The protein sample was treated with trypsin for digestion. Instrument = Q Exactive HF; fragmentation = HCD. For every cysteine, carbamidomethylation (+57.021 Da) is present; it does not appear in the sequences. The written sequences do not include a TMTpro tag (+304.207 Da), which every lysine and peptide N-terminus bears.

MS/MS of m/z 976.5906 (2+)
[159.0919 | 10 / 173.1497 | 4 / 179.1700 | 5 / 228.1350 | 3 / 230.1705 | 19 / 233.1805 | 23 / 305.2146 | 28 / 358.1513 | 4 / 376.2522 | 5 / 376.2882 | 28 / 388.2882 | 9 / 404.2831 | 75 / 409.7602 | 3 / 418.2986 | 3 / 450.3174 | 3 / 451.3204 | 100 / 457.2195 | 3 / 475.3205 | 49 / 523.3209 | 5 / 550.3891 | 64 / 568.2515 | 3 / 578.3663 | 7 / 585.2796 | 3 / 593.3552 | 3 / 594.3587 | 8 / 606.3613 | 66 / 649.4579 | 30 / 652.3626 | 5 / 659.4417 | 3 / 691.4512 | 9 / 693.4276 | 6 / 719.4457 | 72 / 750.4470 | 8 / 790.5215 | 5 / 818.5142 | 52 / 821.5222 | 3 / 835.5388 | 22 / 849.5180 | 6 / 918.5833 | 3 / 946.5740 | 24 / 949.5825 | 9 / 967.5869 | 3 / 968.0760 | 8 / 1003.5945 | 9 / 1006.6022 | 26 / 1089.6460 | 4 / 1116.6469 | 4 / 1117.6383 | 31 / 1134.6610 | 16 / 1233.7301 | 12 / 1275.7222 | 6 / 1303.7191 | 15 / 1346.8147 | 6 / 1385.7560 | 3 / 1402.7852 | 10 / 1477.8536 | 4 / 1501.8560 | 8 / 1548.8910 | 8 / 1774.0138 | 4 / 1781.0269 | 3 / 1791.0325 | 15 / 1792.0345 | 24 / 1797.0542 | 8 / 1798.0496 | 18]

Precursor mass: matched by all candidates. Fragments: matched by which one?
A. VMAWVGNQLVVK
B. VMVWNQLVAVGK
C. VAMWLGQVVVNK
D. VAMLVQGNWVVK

Candidate D, VAMLVQGNWVVK.

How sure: confident
Fragment annotation: immonium W (159.09), int(VQ) (228.14), intact tag (305.21), int(GNW) (358.15), a1+ (376.29), b1+ (404.28), y1+ (451.32), int(GNWV) (457.22), b2+ (475.32), y2+ (550.39), a3+ (578.37), b3+ (606.36), y3+ (649.46), a4+ (691.45), b4+ (719.45), a5+ (790.52), b5+ (818.51), y4+ (835.54), a6+ (918.58), b6+ (946.57), y5+ (949.58), precursor-H2O++ (967.59), precursor-NH3++ (968.08), b7+ (1003.59), y6+ (1006.60), a8+ (1089.65), b8+ (1117.64), y7+ (1134.66), y8+ (1233.73), a9+ (1275.72), b9+ (1303.72), y9+ (1346.81), b10-NH3+ (1385.76), b10+ (1402.79), y10+ (1477.85), b11+ (1501.86), y11+ (1548.89)